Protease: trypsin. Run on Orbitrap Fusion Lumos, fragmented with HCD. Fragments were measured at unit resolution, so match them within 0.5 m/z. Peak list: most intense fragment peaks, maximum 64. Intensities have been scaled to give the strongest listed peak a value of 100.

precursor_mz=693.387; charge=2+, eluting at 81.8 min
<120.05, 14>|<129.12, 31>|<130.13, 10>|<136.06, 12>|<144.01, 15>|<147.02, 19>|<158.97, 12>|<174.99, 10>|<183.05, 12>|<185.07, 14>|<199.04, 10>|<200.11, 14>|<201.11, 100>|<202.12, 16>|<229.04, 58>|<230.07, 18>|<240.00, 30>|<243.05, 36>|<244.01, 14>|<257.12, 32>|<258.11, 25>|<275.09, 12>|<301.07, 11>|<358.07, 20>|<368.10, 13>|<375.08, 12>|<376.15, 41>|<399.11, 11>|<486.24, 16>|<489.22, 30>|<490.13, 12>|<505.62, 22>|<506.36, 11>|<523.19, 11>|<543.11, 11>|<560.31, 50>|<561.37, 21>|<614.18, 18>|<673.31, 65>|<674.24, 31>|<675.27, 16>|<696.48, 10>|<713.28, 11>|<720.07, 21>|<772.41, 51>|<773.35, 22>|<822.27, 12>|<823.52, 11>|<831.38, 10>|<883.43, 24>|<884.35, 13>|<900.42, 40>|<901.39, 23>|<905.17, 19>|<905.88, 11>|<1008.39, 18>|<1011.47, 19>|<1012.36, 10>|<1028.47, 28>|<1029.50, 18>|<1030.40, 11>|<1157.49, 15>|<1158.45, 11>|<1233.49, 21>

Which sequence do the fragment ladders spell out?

The 2+ precursor at m/z 693.387 corresponds to a neutral mass of 1384.759 Da.

We read the y series from the C-terminus, starting from water plus a proton (19.018):
y1 147.02: +128.00 = K/Q
y2 275.09: +128.07 = K/Q
y3 376.15: +101.06 = T
y4 489.22: +113.07 = L/I
y5 560.31: +71.09 = A
y6 673.31: +113.00 = L/I
y7 772.41: +99.10 = V
y8 900.42: +128.01 = K/Q
y9 1028.47: +128.05 = K/Q
y10 1157.49: +129.02 = E
The whole peptide (MH+) lies 228.28 above the last y ion, matching perhaps D + L/I, or E + V, or M + P, or N + N (order unknown)

b ladder, starting at 1.007 for a proton, read from the N-terminus:
b2 229.04: +228.03 = perhaps D + L/I, or E + V, or M + P, or N + N (order unknown)
b3 358.07: +129.03 = E
b4 486.24: +128.17 = K/Q
b5 614.18: +127.94 = K/Q
b6 713.28: +99.10 = V

Reading, N- to C-terminus: [228.03]E(K/Q)(K/Q)VLALT(K/Q)(K/Q) (unresolved stretches are given as masses). Read L as L or I.

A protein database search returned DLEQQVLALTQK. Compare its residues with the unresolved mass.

228.03 = DL (calculated 228.111)
The whole peptide comes to 1384.756 Da, against 1384.759 measured.

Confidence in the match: near certain, 99%
Assigned peaks:
ion	m/z
y1-H2O	129.12
y1	147.02
a2	201.11
b2	229.04
y2-H2O	257.12
y2	275.09
b3	358.07
y3	376.15
b4	486.24
y4	489.22
y4 13C	490.13
y5	560.31
y5 13C	561.37
b5	614.18
y6	673.31
y6 13C	674.24
b6	713.28
y7	772.41
y7 13C	773.35
y8-NH3	883.43
y8-NH3 13C	884.35
y8	900.42
y8 13C	901.39
y9-NH3	1011.47
y9-NH3 13C	1012.36
y9	1028.47
y9 13C	1029.50
y10	1157.49
y10 13C	1158.45